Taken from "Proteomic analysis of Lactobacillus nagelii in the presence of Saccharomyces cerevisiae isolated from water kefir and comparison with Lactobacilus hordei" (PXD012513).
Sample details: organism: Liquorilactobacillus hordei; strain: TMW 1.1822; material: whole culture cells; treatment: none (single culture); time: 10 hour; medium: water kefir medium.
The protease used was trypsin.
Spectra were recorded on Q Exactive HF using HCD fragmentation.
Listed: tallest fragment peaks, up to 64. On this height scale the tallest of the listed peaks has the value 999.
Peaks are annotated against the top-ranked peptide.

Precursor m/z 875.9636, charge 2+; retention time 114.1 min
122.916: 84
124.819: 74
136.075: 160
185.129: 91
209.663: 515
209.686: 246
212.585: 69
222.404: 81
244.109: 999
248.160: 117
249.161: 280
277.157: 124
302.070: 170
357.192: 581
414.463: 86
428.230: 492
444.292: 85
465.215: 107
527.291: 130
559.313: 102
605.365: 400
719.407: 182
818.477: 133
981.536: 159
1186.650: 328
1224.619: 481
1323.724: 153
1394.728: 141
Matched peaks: b2 (244.109) | b3 (357.192) | b4 (428.230) | y10 (1224.619) | y5 (605.365) | y6 (719.407) | immonium Y (136.075) | y8 (981.536) | y12 (1394.728) | y7 (818.477) | b5 (527.291) | y2 (248.160) | internal-LA (185.129)
First choice: GWLAVDQYVNPFLTK
ID confidence: 0.99
Formula: C84H123N19O22; Share of listed intensity explained: 62%; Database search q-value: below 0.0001; From protein: Protein DltD (BSQ49_03775, A0A3S6QSX0); Residues: 378-392; Protein's organism: Liquorilactobacillus hordei